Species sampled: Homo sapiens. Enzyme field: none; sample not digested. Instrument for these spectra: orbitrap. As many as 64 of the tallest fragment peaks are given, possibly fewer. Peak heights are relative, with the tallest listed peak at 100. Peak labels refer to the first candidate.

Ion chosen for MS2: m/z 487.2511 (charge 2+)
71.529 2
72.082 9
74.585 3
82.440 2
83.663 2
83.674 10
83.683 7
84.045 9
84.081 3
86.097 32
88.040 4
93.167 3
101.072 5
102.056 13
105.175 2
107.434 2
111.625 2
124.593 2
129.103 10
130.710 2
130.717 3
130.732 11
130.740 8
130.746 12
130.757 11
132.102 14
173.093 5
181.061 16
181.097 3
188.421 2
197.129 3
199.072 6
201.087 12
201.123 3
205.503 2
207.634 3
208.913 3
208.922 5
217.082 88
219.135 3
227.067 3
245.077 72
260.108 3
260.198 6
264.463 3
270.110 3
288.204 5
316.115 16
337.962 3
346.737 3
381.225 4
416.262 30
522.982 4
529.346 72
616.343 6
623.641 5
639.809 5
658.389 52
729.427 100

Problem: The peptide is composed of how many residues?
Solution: 8 residues long.

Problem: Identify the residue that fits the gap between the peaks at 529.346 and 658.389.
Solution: A difference of 129.043 is observed; it matches glutamate (E), residue mass 129.043.

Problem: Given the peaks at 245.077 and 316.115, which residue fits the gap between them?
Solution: The distance between the peaks is 71.038, which fits the residue mass of alanine (A), 71.037.

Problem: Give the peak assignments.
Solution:
mz,ion
729.427,y6
217.082,a2
529.346,y4
245.077,b2
658.389,y5
86.097,imm(L/I)
416.262,y3
316.115,b3
132.102,y1
102.056,imm(E)
201.087,int(EA)
84.045,imm(E-18)
101.072,imm(Q)
173.093,int(EA-28)
288.204,y2
88.040,a1
227.067,b2-18

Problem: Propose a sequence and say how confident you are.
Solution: DEAELQRL - very strong, 99%

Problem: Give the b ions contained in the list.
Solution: b2 and b3.